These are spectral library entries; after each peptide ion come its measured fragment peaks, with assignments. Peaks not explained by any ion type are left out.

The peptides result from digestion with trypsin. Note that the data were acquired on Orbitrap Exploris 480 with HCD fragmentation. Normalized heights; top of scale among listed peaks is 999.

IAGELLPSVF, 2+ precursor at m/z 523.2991
120.08;963 = immonium F
157.10;61 = int PS-CO
157.13;131 = a2
159.11;65 = int SV-CO
166.09;999 = y1
167.08;248 = int PS-H2O
185.09;193 = int PS
185.13;124 = b2
187.11;78 = int SV
227.18;89 = int LL
243.13;84 = int EL
258.11;166 = int AGE
265.16;175 = y2
266.15;203 = int PSV-H2O
284.16;162 = int PSV
300.16;191 = int GEL
343.20;96 = a4
353.18;63 = b4-H2O
371.19;482 = b4
413.24;73 = int GELL
449.24;225 = y4
456.28;264 = a5
466.27;106 = b5-H2O
484.28;639 = b5
569.37;129 = a6
597.36;279 = b6
763.44;48 = b8-H2O
Reliability: 0.99